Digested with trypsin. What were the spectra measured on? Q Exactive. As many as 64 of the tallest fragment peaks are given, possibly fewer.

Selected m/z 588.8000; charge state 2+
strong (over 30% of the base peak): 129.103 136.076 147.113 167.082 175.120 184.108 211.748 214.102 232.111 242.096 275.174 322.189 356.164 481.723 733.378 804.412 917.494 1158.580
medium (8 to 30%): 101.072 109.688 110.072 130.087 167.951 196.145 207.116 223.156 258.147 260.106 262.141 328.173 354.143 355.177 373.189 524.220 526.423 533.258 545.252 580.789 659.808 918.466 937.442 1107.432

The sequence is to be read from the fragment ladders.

At charge 2+, a precursor m/z of 588.8000 gives a neutral mass of 1175.585 Da.

y-ion ladder, read starting at the C-terminus, from H2O plus a proton (19.018):
y1 147.113: +128.095 = K
y2 275.174: +128.061 = Q
y4 533.258: +258.084 = possibly E + E
y6 733.378: +200.120 = a gap consistent with L/I + S, or T + V
y7 804.412: +71.034 = A
y8 917.494: +113.082 = L/I
Step from the final y ion to the whole peptide (MH+): 259.10 = a gap consistent with C + R, or M + Q

b series, read from the N-terminus, beginning at a proton (1.007):
b2 260.106: +259.099 = a gap consistent with C + R, or M + Q
b3 373.189: +113.083 = L/I

From these steps alone: (259.099 Da)LA(200.120 Da)(258.084 Da)QK. Leu and Ile weigh the same, so both are written L.

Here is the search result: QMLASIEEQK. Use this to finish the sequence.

QM weighs 259.099, for the gap of 259.099.
SI weighs 200.116, for the gap of 200.120.
EE weighs 258.085, for the gap of 258.084.
Total: 1175.586 Da calculated, 1175.585 Da from the precursor.

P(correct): 99%
Ions assigned: [(101.07, "a1"), (129.10, "y1-H2O"), (130.09, "y1-NH3"), (147.11, "y1"), (232.11, "a2"), (242.10, "b2-H2O"), (258.15, "y2-NH3"), (260.11, "b2"), (275.17, "y2"), (355.18, "b3-H2O"), (356.16, "b3-NH3"), (373.19, "b3"), (533.26, "y4"), (733.38, "y6"), (804.41, "y7"), (917.49, "y8")]